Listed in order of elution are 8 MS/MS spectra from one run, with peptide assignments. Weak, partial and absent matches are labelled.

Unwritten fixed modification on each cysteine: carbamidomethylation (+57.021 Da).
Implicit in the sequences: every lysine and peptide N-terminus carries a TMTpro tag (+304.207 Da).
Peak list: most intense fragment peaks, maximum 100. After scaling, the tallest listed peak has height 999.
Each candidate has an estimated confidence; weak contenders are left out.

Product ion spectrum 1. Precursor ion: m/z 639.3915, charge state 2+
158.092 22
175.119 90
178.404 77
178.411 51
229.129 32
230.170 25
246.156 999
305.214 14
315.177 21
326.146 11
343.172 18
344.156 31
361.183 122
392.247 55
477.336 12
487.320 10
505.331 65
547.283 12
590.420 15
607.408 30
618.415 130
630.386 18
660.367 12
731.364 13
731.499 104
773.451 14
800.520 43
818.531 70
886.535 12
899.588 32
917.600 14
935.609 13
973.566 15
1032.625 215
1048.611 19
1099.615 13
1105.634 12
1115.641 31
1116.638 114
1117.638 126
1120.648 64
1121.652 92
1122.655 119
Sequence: SLLLSVN[Deamidated]AR
How sure: 99%
Modifications: deamidation on N7
Molecular formula: C50[13C]7H101N13[15N]2O17
Monoisotopic mass: 1276.7675 Da
Protein: Neutral alpha-glucosidase AB (GANAB, Q14697)
Ion assignments: 246.16 [y_2], 1032.63 [b_7], 618.42 [b_3], 361.18 [y_3], 731.50 [b_4], 175.12 [y_1], 818.53 [b_5], 505.33 [b_2], 392.25 [b_1], 800.52 [b_5-H2O], 899.59 [b_6-H2O], 229.13 [y_2-NH3], 344.16 [y_3-NH3], 158.09 [y_1-NH3], 343.17 [y_3-H2O], 630.39 [precursor-H2O 2+], 590.42 [a_3], 917.60 [b_6], 305.21 [cleaved tag], 773.45 [y_7], 886.54 [y_8], 547.28 [y_5], 660.37 [y_6], 477.34 [a_2], 487.32 [b_2-H2O]

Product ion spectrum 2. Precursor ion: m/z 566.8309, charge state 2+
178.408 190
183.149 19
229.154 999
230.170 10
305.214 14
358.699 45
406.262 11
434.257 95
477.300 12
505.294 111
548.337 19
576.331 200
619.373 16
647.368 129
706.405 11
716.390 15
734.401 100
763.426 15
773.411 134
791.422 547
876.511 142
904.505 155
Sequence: EAAASGLPL
How sure: 99%
Modifications: only the fixed ones
Molecular formula: C44[13C]7H86N10[15N]2O16
Monoisotopic mass: 1131.6460 Da
Protein: Thioredoxin domain-containing protein 12 (TXNDC12, O95881)
Cleavage: one end was not made by the enzyme
Ion assignments: 229.15 [y_2], 791.42 [b_6], 576.33 [b_3], 904.51 [b_7], 876.51 [a_7], 773.41 [b_6-H2O], 647.37 [b_4], 505.29 [b_2], 734.40 [b_5], 434.26 [b_1], 548.34 [a_3], 619.37 [a_4], 716.39 [b_5-H2O], 763.43 [a_6], 305.21 [cleaved tag], 477.30 [a_2], 706.41 [a_5], 406.26 [a_1]

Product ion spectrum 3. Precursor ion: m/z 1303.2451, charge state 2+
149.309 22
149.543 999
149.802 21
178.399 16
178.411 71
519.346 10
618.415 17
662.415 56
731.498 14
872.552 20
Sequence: TLVLSSSPTSPTQEPLPGGK isolated at M+1
How sure: 90%
Modifications: only the fixed ones
Molecular formula: C103[13C]14H196N24[15N]4O37
Monoisotopic mass: 2603.4667 Da
Protein: Rab-3A-interacting protein (RAB3IP, Q96QF0)
Ion assignments: 662.42 [y_4], 872.55 [y_6], 618.42 [b_3], 731.50 [b_4], 519.35 [b_2]

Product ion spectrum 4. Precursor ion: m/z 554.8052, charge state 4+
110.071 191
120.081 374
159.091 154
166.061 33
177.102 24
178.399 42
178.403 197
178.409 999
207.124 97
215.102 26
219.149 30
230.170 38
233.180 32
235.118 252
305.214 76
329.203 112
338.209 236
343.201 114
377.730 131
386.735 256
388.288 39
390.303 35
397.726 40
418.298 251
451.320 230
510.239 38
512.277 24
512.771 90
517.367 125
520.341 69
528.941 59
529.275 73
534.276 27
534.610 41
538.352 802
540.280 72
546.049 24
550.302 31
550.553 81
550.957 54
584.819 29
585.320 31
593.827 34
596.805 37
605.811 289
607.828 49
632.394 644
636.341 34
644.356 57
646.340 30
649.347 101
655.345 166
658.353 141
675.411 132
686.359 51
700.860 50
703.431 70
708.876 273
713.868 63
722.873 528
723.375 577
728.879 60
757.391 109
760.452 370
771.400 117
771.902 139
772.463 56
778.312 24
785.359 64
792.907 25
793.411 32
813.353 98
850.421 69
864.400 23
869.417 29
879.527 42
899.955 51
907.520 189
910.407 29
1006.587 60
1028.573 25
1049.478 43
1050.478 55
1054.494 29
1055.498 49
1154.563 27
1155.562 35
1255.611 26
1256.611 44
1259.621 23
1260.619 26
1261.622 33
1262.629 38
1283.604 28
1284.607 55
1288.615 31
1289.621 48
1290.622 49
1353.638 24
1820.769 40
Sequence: LVDAGFVWTEPHSK plus a sodium ion in place of a proton (+21.982 Da), site not determined
How sure: 90%
Protein: 60S ribosomal export protein NMD3 (NMD3, Q96D46)
Ion assignments: 538.35 [y_2], 632.39 [b_3], 120.08 [immonium F], 760.45 [b_5], 605.81 [y_7 2+], 386.74 [y_4 2+], 235.12 [PH internal], 418.30 [b_1], 338.21 [y_3 2+], 451.32 [y_1], 110.07 [immonium H], 907.52 [b_6], 655.35 [y_8 2+], 159.09 [immonium W], 675.41 [y_3], 377.73 [y_4-H2O 2+], 517.37 [b_2], 329.20 [y_3-H2O 2+], 757.39 [y_10 2+], 207.12 [PH-CO internal], 512.77 [y_6 2+], 550.55 [precursor-NH3 4+], 305.21 [cleaved tag], 529.28 [y_11 3+ M+1], 703.43 [b_4], 850.42 [y_12 2+], 520.34 [y_2-H2O], 1006.59 [b_7], 728.88 [y_9 2+], 528.94 [y_11 3+], 772.46 [y_4], 899.96 [y_13 2+], 879.53 [a_6], 596.81 [y_7-H2O 2+], 390.30 [a_1], 793.41 [y_11 2+ M+1], 550.30 [precursor-H2O 4+], 646.34 [y_8-H2O 2+], 215.10 [VD internal], 792.91 [y_11 2+]

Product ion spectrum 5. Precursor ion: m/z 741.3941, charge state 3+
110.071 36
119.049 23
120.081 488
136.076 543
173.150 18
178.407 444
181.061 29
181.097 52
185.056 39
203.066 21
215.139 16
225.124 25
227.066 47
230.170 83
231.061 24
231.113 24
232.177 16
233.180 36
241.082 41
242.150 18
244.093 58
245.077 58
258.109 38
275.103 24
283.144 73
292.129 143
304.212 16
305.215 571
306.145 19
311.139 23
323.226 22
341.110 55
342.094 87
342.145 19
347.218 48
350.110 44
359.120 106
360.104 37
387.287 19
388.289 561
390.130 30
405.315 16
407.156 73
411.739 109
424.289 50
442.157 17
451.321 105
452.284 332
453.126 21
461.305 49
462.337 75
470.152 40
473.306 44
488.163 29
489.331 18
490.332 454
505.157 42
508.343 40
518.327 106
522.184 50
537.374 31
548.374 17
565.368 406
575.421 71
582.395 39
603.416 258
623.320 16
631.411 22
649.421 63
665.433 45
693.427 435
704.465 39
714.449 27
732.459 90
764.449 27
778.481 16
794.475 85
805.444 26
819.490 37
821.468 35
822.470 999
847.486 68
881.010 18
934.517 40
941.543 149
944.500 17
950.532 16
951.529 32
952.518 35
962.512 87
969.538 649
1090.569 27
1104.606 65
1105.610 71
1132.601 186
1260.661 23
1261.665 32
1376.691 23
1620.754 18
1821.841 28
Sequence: unknown

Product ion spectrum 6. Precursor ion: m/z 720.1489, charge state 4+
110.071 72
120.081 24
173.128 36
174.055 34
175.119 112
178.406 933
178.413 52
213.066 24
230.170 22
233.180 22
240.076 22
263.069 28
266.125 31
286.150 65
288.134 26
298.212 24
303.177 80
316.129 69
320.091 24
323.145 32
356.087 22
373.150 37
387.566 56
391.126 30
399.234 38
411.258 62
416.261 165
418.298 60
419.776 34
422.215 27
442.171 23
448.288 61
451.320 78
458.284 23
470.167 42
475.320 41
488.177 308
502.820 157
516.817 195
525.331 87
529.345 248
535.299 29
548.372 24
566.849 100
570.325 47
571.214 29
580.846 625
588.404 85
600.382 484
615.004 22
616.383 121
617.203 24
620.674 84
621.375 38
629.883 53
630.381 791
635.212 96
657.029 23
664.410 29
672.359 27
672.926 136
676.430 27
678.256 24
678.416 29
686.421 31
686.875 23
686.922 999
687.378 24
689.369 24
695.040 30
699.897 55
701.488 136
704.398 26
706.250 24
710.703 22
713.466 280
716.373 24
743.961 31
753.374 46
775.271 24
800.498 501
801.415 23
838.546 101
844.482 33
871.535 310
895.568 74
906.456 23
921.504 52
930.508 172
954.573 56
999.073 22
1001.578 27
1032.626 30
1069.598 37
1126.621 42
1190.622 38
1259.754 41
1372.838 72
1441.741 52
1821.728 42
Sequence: IGLIHGHQVIPW[Dioxidation]GDM[Oxidation]ASLALLQR
How sure: 90%
Modifications: dioxidation on W12 and oxidation on M15
Molecular formula: C123[13C]7H210N34[15N]2O35S
Monoisotopic mass: 2876.5656 Da
Protein: Vacuolar protein sorting-associated protein 29 (VPS29, Q9UBQ0)
Ion assignments: 686.92 [b_10 2+], 630.38 [b_9 2+], 580.85 [b_8 2+], 800.50 [y_7], 600.38 [y_5], 871.54 [y_8], 488.18 [PW[Dioxidation]GD internal], 713.47 [y_6], 529.35 [y_4], 516.82 [b_7 2+], 930.51 [b_14 2+], 416.26 [y_3], 701.49 [b_4], 175.12 [y_1], 838.55 [b_5], 635.21 [PW[Dioxidation]GDM[Oxidation] internal], 588.40 [b_3], 620.67 [b_14 3+], 303.18 [y_2], 895.57 [b_6], 1372.84 [b_10], 110.07 [immonium H], 316.13 [PW[Dioxidation] internal], 286.15 [y_2-NH3], 448.29 [b_6 2+], 418.30 [b_1], 954.57 [y_9-CH4SO], 387.57 [b_8 3+], 1441.74 [y_13-CH4SO], 921.50 [b_14-H2O 2+], 753.37 [y_13 2+], 1126.62 [y_11-CH4SO], 475.32 [b_2], 1259.75 [b_9], 399.23 [y_3-NH3], 621.38 [b_9-H2O 2+], 1190.62 [y_11], 373.15 [PW[Dioxidation]G internal], 1069.60 [y_10-CH4SO], 419.78 [b_5 2+], 844.48 [b_12 2+], 323.15 [GHQ internal], 266.13 [HQ internal], 1032.63 [b_7], 391.13 [W[Dioxidation]GD internal], 678.42 [b_10-NH3 2+], 263.07 [DM[Oxidation] internal], 422.22 [GHQV internal], 288.13 [PW[Dioxidation]-CO internal], 706.25 [PW[Dioxidation]GDM[Oxidation]A internal], 320.09 [GDM[Oxidation] internal], 298.21 [LAL internal], 458.28 [b_10 3+]

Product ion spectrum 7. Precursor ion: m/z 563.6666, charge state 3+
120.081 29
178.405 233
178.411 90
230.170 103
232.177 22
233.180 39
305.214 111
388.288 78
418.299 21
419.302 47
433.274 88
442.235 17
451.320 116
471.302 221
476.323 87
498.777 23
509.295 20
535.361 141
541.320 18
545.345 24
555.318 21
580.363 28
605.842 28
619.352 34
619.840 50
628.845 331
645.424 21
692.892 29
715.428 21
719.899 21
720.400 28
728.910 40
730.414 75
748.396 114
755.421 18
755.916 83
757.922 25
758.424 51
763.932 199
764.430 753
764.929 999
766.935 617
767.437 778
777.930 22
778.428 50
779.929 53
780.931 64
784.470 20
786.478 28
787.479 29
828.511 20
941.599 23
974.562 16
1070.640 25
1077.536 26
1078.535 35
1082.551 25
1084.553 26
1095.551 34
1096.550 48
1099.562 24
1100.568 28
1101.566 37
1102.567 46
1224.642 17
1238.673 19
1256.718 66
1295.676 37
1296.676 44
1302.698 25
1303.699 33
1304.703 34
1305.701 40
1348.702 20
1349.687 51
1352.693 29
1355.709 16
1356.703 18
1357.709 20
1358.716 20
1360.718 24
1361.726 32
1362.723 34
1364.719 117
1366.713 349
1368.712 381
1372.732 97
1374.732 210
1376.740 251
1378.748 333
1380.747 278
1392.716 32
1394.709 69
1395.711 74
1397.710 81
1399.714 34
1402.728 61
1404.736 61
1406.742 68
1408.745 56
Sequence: QWELLLEK with a sodium ion in place of a proton (+21.982 Da) (unlocalised)
How sure: 40%
Ion assignments: 471.30 [y_5 2+], 451.32 [y_1], 748.40 [b_3], 305.21 [cleaved tag], 433.27 [b_1], 1256.72 [y_7], 619.35 [b_2], 720.40 [a_3], 1070.64 [y_6], 941.60 [y_5], 715.43 [y_3], 828.51 [y_4], 1238.67 [b_7], 974.56 [b_5]

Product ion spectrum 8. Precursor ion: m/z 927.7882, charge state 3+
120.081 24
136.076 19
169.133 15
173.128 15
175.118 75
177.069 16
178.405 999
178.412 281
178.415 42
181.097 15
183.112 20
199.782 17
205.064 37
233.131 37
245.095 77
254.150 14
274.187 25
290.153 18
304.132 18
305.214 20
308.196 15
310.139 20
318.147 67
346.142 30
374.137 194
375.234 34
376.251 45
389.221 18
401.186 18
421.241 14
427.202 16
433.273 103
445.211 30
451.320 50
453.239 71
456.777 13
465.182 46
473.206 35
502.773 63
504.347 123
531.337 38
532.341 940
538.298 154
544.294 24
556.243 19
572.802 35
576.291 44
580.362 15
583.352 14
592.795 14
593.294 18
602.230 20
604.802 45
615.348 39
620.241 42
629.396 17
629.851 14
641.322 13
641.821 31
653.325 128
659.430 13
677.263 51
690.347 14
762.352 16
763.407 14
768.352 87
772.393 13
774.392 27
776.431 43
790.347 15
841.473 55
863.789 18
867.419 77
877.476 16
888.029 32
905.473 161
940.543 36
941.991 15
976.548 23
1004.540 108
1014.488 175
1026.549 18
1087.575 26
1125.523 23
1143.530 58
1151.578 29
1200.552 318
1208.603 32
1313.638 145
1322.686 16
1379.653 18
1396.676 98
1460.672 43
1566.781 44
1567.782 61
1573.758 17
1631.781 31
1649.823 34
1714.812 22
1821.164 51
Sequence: AGVPM[Dioxidation]EVMGLM[Oxidation]LGEFVDDYTVR
How sure: 55%
Could also be: AGVPMEVM[Dioxidation]GLM[Oxidation]LGEFVDDYTVR 35%
Protein: 26S proteasome non-ATPase regulatory subunit 14 (PSMD14, O00487)
Ion assignments, assuming the first: 532.34 [b_3], 1200.55 [y_10], 1014.49 [y_8], 538.30 [y_4], 1313.64 [y_11], 653.33 [y_5], 504.35 [a_3], 433.27 [b_2], 1396.68 [y_12-CH4SO], 768.35 [y_6], 867.42 [y_7], 175.12 [y_1], 318.15 [GLM[Oxidation] internal], 1567.78 [y_14-CH4SO M+1], 1143.53 [y_9], 677.26 [PM[Dioxidation]EVMG internal], 376.25 [b_1], 1566.78 [y_14-CH4SO], 1460.67 [y_12], 620.24 [PM[Dioxidation]EVM internal], 375.23 [y_3], 1208.60 [b_9], 1151.58 [b_8], 274.19 [y_2], 120.08 [immonium F], 305.21 [cleaved tag], 136.08 [immonium Y], 1573.76 [y_13], 629.40 [b_4], 254.15 [GVP internal]

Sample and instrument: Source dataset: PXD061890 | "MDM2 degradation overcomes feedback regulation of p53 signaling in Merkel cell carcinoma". The sample was prepared from Homo sapiens. Cells lysed in 8 M urea/EPPS, reduced (TCEP), alkylated (iodoacetamide), methanol-chloroform precipitated, trypsin digested, TMT labelled and fractionated; analysed on Orbitrap Fusion Lumos. Enzyme used for proteolysis: trypsin. Mass spectrometer: Orbitrap Fusion Lumos. Fragmentation method: HCD.